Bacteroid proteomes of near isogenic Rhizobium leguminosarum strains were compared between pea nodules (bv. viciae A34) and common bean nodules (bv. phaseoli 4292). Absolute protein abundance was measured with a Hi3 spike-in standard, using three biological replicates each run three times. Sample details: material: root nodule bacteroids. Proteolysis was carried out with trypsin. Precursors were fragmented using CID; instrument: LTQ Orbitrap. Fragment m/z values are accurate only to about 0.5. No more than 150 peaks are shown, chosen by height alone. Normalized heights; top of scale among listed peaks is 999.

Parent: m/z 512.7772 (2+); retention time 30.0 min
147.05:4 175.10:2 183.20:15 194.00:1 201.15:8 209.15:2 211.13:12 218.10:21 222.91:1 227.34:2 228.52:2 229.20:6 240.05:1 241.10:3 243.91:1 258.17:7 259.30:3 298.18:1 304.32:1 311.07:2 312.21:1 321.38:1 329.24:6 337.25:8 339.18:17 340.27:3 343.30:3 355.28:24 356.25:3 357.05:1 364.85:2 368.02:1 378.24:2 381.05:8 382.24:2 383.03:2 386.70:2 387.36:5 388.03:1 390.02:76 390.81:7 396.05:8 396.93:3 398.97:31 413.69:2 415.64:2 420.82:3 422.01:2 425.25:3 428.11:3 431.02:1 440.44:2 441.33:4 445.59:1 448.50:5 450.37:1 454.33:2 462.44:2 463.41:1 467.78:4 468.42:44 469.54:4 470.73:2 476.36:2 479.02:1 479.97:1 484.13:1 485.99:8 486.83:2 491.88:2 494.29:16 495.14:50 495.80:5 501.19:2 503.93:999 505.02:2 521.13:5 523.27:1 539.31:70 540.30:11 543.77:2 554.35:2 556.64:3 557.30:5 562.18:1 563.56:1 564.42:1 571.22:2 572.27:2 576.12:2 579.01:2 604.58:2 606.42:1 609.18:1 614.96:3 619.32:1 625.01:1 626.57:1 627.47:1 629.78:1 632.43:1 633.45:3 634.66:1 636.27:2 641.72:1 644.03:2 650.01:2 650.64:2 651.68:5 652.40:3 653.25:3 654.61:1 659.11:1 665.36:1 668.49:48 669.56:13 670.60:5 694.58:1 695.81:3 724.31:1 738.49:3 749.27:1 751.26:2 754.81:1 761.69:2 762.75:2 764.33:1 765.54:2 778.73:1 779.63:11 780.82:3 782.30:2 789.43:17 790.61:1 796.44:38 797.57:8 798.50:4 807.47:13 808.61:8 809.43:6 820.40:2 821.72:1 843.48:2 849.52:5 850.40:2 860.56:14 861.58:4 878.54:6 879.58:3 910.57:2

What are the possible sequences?
EVQEALHAK
P(correct): 0.99

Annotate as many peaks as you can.
218.10 y(2), 355.28 y(3), 356.25 y(3) M+1, 390.02 y(7)-H2O++, 398.97 y(7)++, 503.93 precursor-H2O++, 668.49 y(6), 669.56 y(6) M+1, 796.44 y(7), 797.57 y(7) M+1